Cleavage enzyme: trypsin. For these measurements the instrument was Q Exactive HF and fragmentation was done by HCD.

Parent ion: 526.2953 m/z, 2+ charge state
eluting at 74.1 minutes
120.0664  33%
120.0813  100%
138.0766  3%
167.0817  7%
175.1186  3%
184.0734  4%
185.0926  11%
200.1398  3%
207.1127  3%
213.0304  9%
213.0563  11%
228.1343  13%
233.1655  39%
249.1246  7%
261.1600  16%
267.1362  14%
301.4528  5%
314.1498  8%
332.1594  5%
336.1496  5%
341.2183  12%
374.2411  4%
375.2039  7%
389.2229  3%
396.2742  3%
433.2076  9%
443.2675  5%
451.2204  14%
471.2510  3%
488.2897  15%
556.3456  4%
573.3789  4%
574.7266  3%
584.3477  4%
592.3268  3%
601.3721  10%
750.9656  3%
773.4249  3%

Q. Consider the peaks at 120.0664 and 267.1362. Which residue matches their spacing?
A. Taking the difference yields 147.0698, in agreement with phenylalanine (F), residue mass 147.0684.

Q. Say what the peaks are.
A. y1 (120.0664), immonium F (120.0813), internal-PS-H2O (167.0817), internal-PS (185.0926), internal-LN-CO (200.1398), internal-LN (228.1343), a2 (233.1655), y2-H2O (249.1246), b2 (261.1600), y2 (267.1362), internal-PSF-H2O (314.1498), internal-PSF (332.1594), internal-ILN (341.2183), b3 (374.2411), y4-H2O (433.2076), y4 (451.2204), b4 (488.2897), a5 (573.3789), b5-NH3 (584.3477), b5 (601.3721), y7-H2O (773.4249)

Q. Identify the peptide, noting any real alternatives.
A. FILNLPSFT
Assignment confidence: 0.99
Could also be: none

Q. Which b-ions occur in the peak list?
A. b2, b3, b4 and b5.

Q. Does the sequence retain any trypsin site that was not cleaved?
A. Count: 0.

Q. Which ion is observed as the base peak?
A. Assignment for m/z 120.0813: immonium F, i.e. the immonium ion of phenylalanine.

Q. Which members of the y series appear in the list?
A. y1, y2 and y4.